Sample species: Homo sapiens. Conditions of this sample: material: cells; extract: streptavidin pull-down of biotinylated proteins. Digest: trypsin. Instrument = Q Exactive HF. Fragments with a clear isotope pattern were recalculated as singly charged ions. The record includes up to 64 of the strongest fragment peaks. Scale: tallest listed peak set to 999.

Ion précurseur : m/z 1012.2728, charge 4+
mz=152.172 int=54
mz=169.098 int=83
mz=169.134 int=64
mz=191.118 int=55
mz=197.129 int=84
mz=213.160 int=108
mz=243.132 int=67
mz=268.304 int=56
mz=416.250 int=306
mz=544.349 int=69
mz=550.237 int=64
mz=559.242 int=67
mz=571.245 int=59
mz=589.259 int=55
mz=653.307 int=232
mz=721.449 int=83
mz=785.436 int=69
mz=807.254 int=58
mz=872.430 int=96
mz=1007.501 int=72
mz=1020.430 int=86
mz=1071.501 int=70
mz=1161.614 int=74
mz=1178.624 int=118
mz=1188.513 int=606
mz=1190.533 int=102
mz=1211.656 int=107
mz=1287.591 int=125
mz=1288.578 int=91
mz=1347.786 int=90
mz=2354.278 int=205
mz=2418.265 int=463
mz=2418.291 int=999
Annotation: 2418.291 (y22+), 1188.513 (b12+), 416.250 (y4+), 2354.278 (y22-CH4SO+), 1287.591 (b13+), 213.160 (int VL), 1347.786 (y12+), 1020.430 (b10+), 197.129 (int PV), 169.098 (int PA), 544.349 (y5+), 243.132 (int LE), 169.134 (int PV-CO), 571.245 (b6-H2O+), 191.118 (a2+), 589.259 (b6+)
Assignment: AFGPSETNESPAVVLEPPVVSM(ox)EVSEPHILETLKPATK
Estimated confidence: low
Precursor neutral mass: 4045.062 Da